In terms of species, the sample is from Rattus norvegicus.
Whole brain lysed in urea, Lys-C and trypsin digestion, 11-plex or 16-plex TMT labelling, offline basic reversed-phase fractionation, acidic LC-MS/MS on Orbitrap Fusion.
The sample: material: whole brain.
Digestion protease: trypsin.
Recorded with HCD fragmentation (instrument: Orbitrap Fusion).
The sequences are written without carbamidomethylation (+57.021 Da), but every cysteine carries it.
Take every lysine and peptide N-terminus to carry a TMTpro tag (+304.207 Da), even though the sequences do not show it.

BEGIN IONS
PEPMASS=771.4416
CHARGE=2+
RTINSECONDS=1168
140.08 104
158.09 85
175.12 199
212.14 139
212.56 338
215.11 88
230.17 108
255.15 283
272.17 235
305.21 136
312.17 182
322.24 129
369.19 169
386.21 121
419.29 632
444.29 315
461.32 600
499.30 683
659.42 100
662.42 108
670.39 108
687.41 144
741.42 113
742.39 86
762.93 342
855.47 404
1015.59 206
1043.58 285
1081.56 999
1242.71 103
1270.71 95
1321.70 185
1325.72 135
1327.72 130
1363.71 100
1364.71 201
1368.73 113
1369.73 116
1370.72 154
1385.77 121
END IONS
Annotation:
y1	175.12
y2	272.17
y4	386.21
y5	499.30
y8	742.39
y9	855.47
y11	1081.56
b1	461.32
b3	687.41
b7	1043.58
b10	1270.71
y1-NH3	158.09
y2-NH3	255.15
y3-NH3	312.17
y4-NH3	369.19
b3-NH3	670.39
a3	659.42
a7	1015.59
a10	1242.71
p-NH3 2+	762.93
whole tag	305.21
Rank 1: RPEIGGELGGPR, 99%
Molecular formula: C60[13C]7H113N19[15N]2O20
Monoisotopic mass: 1540.8646 Da
Precursor error: +2.6 ppm
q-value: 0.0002
Source protein: Sodium/calcium exchanger 1 (Slc8a1, Q01728)
Taxon: Rattus norvegicus
Observed mass: 1540.869 Da
Residues the ladder does not order: P2-E3, G5-E7